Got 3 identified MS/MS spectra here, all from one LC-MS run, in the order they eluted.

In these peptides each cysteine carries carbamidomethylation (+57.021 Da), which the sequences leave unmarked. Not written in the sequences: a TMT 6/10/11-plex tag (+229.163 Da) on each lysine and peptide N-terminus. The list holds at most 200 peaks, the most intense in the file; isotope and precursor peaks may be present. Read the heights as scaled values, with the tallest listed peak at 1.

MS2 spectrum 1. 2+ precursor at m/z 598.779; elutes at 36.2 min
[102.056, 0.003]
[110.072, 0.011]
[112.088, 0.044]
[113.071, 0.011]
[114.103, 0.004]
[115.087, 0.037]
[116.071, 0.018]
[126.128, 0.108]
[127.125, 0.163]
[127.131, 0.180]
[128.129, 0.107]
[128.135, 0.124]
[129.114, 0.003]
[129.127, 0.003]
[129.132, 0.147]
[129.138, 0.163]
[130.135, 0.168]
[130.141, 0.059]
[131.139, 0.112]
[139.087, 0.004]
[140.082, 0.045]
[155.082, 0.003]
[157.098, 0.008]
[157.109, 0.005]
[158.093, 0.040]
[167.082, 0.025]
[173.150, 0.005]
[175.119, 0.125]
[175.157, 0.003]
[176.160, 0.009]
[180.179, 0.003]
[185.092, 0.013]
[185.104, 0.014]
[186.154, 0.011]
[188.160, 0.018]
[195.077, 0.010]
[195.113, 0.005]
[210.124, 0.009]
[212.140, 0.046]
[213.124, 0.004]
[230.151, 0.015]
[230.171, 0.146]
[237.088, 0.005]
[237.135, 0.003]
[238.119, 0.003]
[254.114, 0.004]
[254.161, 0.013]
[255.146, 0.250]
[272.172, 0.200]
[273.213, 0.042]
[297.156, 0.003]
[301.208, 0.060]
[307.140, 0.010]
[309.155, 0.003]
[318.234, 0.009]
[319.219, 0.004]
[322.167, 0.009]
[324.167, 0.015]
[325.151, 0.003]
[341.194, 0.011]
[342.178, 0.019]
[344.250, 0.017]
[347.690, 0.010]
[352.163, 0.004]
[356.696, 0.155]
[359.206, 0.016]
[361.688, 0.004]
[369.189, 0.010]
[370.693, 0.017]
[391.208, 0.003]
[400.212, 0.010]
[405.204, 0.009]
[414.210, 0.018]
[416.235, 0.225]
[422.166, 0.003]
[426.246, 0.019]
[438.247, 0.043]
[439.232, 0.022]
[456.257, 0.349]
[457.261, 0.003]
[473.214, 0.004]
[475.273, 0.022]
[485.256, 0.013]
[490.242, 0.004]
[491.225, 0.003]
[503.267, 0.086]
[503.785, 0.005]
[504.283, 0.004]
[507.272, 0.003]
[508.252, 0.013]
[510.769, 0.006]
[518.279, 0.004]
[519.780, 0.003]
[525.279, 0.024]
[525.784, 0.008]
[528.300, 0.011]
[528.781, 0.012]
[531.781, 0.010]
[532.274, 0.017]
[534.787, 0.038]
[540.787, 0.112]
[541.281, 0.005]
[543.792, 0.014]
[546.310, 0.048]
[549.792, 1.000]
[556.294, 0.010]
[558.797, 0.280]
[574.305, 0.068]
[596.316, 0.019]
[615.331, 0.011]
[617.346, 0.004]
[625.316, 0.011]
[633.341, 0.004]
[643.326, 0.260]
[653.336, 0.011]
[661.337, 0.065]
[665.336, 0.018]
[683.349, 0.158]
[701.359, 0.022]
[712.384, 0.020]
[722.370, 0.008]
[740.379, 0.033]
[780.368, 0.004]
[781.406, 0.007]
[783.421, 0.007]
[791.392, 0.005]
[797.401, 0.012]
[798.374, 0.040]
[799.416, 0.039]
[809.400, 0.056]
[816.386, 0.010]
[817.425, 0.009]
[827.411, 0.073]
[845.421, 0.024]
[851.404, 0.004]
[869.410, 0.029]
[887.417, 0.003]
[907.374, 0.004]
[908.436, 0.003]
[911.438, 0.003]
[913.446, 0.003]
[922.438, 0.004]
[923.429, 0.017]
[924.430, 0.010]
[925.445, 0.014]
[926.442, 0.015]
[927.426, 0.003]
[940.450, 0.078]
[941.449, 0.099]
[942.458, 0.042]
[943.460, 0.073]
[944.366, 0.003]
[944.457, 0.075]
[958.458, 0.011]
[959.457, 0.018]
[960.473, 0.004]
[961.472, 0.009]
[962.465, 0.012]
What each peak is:
| m/z | ion |
|---|---|
| 175.119 | y1 |
| 272.172 | y2 |
| 359.206 | y3 |
| 456.257 | y4 |
| 301.208 | b1 |
| 416.235 | b2 |
| 503.267 | b3 |
| 574.305 | b4 |
| 157.109 | y1-H2O |
| 158.093 | y1-NH3 |
| 254.161 | y2-H2O |
| 255.146 | y2-NH3 |
| 341.194 | y3-H2O |
| 342.178 | y3-NH3 |
| 438.247 | y4-H2O |
| 439.232 | y4-NH3 |
| 525.279 | y5-H3PO4 |
| 596.316 | y6-H3PO4 |
| 683.349 | y7-H3PO4 |
| 798.374 | y8-H3PO4 |
| 485.256 | b3-H2O |
| 556.294 | b4-H2O |
| 643.326 | b5-H3PO4 |
| 740.379 | b6-H3PO4 |
| 827.411 | b7-H3PO4 |
| 907.374 | b7-H2O |
| 273.213 | a1 |
| 475.273 | a3 |
| 546.310 | a4 |
| 549.792 | p-H3PO4 2+ |
| 157.098 | int PS-CO |
| 167.082 | int PS-H2O |
| 185.092 | int PS |
| 112.088 | immonium R-NH3 |
| 129.114 | immonium R |
| 230.171 | intact tag |
| 126.128 | reporter |
| 127.125 | reporter |
| 127.131 | reporter |
| 128.129 | reporter |
| 128.135 | reporter |
| 129.127 | reporter |
| 129.132 | reporter |
| 129.138 | reporter |
| 130.135 | reporter |
| 130.141 | reporter |
| 131.139 | reporter |
| 457.261 | y4 13C |
Ranking:
#1 ADSAS(+79.97)PSPR (98%)
Bond coverage: 8 of 8; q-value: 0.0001; Protein match: G protein-regulated inducer of neurite outgrowth 1 (Gprin1, Q3UNH4); Precursor neutral mass: 1195.543 Da

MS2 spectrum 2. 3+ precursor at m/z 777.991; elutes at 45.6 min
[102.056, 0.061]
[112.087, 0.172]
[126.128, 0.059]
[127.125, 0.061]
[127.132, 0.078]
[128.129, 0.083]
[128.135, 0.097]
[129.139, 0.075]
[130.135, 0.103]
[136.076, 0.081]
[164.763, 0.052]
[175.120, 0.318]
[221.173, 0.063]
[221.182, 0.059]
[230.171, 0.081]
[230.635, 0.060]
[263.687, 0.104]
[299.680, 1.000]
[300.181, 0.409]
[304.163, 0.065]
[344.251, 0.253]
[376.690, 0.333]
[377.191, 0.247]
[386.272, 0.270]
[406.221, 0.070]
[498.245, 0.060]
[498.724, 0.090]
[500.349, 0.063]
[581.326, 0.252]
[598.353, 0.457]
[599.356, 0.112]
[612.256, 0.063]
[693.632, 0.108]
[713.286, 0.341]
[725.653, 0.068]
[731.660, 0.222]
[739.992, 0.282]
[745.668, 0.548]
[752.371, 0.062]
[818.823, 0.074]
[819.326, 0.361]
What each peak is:
| m/z | ion |
|---|---|
| 175.120 | y1 |
| 304.163 | y2 |
| 230.635 | y3 2+ |
| 752.371 | y5 |
| 376.690 | y5 2+ |
| 498.724 | y7 2+ |
| 386.272 | b1 |
| 598.353 | b3 |
| 299.680 | b3 2+ |
| 818.823 | y13-H3PO4 2+ |
| 581.326 | b3-NH3 |
| 102.056 | immonium E |
| 112.087 | immonium R-NH3 |
| 136.076 | immonium Y |
| 230.171 | intact tag |
| 126.128 | reporter |
| 127.125 | reporter |
| 127.132 | reporter |
| 128.129 | reporter |
| 128.135 | reporter |
| 129.139 | reporter |
| 130.135 | reporter |
| 300.181 | b3 2+ 13C |
| 377.191 | y5 2+ 13C |
| 599.356 | b3 13C |
Ranking:
#1 RPDPDS(+79.97)DEDEDYERER (90%)
Bond coverage: 7 of 15; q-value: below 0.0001; Protein match: Splicing factor 45 (Rbm17, Q8JZX4); Precursor neutral mass: 2330.951 Da

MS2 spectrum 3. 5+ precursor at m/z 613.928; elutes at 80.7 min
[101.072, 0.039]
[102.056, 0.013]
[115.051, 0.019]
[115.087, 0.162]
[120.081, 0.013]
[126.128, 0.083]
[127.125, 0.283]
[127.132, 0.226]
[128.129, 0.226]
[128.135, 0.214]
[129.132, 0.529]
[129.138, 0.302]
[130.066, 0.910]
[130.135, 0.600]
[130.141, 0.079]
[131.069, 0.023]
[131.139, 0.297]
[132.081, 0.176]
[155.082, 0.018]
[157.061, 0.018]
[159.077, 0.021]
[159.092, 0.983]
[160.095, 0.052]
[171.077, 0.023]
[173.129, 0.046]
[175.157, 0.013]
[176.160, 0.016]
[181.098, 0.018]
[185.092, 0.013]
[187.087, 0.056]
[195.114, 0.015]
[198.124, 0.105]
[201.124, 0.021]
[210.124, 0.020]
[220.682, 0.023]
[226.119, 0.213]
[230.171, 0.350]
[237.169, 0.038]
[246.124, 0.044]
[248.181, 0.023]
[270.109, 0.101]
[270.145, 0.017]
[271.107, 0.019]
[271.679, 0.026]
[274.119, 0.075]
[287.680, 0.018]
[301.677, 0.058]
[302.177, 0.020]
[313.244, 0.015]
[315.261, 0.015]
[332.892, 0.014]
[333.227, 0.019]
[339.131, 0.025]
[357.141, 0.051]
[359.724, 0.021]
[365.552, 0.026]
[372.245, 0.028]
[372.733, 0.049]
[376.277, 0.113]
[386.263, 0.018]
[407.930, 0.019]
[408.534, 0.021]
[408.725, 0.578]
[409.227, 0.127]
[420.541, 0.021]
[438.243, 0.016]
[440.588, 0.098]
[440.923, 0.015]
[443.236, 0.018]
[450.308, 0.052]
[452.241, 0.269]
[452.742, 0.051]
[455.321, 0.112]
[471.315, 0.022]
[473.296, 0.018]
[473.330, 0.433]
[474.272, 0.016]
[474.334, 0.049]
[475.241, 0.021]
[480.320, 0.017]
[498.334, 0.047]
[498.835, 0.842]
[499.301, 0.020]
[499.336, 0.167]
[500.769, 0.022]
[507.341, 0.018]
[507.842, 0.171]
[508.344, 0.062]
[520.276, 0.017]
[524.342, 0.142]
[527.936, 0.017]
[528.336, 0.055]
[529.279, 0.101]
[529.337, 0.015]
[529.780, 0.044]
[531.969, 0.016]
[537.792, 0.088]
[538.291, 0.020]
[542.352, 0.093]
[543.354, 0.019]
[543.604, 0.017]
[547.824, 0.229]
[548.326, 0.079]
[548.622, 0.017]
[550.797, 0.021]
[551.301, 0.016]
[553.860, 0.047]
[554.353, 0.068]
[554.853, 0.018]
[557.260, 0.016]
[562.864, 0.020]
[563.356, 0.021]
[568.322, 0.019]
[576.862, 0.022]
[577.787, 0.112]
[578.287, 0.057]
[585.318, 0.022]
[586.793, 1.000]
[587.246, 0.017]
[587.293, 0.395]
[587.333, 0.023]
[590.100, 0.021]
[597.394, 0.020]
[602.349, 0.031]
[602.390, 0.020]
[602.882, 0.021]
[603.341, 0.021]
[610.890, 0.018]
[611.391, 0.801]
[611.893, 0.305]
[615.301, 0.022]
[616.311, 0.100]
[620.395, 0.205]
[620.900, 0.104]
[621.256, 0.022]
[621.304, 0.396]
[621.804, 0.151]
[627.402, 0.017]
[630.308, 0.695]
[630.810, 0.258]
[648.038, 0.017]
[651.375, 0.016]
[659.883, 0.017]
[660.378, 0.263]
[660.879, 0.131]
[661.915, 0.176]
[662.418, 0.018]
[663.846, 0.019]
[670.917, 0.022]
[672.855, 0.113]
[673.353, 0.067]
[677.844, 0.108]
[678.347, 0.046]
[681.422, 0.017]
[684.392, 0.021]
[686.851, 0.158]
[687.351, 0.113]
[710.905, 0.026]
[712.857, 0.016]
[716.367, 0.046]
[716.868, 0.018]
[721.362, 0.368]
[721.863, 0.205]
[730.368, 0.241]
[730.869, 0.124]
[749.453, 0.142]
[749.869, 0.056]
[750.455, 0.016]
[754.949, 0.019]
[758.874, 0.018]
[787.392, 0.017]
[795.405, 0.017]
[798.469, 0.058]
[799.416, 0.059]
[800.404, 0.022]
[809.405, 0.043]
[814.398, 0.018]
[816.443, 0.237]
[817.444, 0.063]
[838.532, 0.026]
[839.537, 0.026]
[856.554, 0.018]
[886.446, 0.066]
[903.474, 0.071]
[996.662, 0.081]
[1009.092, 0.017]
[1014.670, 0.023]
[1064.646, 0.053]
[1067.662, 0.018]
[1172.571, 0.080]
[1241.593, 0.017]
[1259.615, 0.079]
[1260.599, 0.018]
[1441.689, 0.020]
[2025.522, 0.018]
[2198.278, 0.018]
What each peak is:
| m/z | ion |
|---|---|
| 376.277 | y1 |
| 473.330 | y2 |
| 237.169 | y2 2+ |
| 499.301 | y4 2+ |
| 547.824 | y5 2+ |
| 365.552 | y5 3+ |
| 660.378 | y7 2+ |
| 440.588 | y7 3+ |
| 710.905 | y8 2+ |
| 474.272 | y8 3+ |
| 602.349 | b3 |
| 301.677 | b3 2+ |
| 816.443 | b5 |
| 408.725 | b5 2+ |
| 903.474 | b6 |
| 452.241 | b6 2+ |
| 500.769 | b7 2+ |
| 529.279 | b8 2+ |
| 1172.571 | b9 |
| 586.793 | b9 2+ |
| 1259.615 | b10 |
| 630.308 | b10 2+ |
| 686.851 | b11 2+ |
| 730.368 | b12 2+ |
| 455.321 | y2-H2O |
| 542.352 | y3-H3PO4 |
| 271.679 | y3-H3PO4 2+ |
| 450.308 | y4-H3PO4 2+ |
| 996.662 | y5-H3PO4 |
| 498.835 | y5-H3PO4 2+ |
| 562.864 | y6-H3PO4 2+ |
| 603.341 | y6-NH3 2+ |
| 611.391 | y7-H3PO4 2+ |
| 651.375 | y7-H2O 2+ |
| 661.915 | y8-H3PO4 2+ |
| 754.949 | y9-H3PO4 2+ |
| 798.469 | y10-H3PO4 2+ |
| 585.318 | b3-NH3 |
| 684.392 | b4-NH3 |
| 799.416 | b5-NH3 |
| 886.446 | b6-NH3 |
| 443.236 | b6-H2O 2+ |
| 520.276 | b8-H2O 2+ |
| 577.787 | b9-H2O 2+ |
| 1241.593 | b10-H2O |
| 621.304 | b10-H2O 2+ |
| 677.844 | b11-H2O 2+ |
| 721.362 | b12-H2O 2+ |
| 814.398 | b13-H2O 2+ |
| 155.082 | int PG |
| 173.129 | int SL-CO |
| 185.092 | int SP |
| 198.124 | int PQ-CO |
| 201.124 | int SL |
| 226.119 | int PQ |
| 246.124 | int SW-CO |
| 270.109 | int PGD |
| 274.119 | int SW |
| 357.141 | int DSPG |
| 557.260 | int PGDSLS |
| 101.072 | immonium Q |
| 102.056 | immonium E |
| 159.092 | immonium W |
| 230.171 | intact tag |
| 126.128 | reporter |
| 127.125 | reporter |
| 127.132 | reporter |
| 128.129 | reporter |
| 128.135 | reporter |
| 129.132 | reporter |
| 129.138 | reporter |
| 130.135 | reporter |
| 130.141 | reporter |
| 131.139 | reporter |
| 160.095 | immonium W 13C |
| 302.177 | b3 2+ 13C |
| 409.227 | b5 2+ 13C |
| 440.923 | y7 3+ 13C |
| 452.742 | b6 2+ 13C |
| 474.334 | y2 13C |
| 499.336 | y5-H3PO4 2+ 13C |
| 529.780 | b8 2+ 13C |
| 543.354 | y3-H3PO4 13C |
| 548.326 | y5 2+ 13C |
| 578.287 | b9-H2O 2+ 13C |
| 587.293 | b9 2+ 13C |
| 611.893 | y7-H3PO4 2+ 13C |
| 621.804 | b10-H2O 2+ 13C |
| 630.810 | b10 2+ 13C |
| 660.879 | y7 2+ 13C |
| 662.418 | y8-H3PO4 2+ 13C |
| 678.347 | b11-H2O 2+ 13C |
| 687.351 | b11 2+ 13C |
| 721.863 | b12-H2O 2+ 13C |
| 730.869 | b12 2+ 13C |
| 817.444 | b5 13C |
Ranking:
#1 RSEVDSPGDSLSWTPQPKS(+79.97)PK (99%)
Bond coverage: 15 of 20; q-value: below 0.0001; Precursor neutral mass: 3064.604 Da

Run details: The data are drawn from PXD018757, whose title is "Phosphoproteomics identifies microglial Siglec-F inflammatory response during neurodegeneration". The sample analysed here came from Mus musculus. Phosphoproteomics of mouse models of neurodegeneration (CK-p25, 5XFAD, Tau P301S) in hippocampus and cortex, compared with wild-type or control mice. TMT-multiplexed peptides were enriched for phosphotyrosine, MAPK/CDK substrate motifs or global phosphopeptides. Urea lysis, trypsin digestion, TMT 6/10-plex labelling, pTyr IP plus IMAC, pSer/pThr motif IP, high-pH fractionation, Fe-NTA; nanoLC-MS/MS on Q Exactive Plus/HF-X Orbitrap, HCD. Sample details: method: TMT labelled, phosphopeptide enrichment, LC-MS/MS. Proteins were cut into peptides with trypsin. Dissociation method: HCD.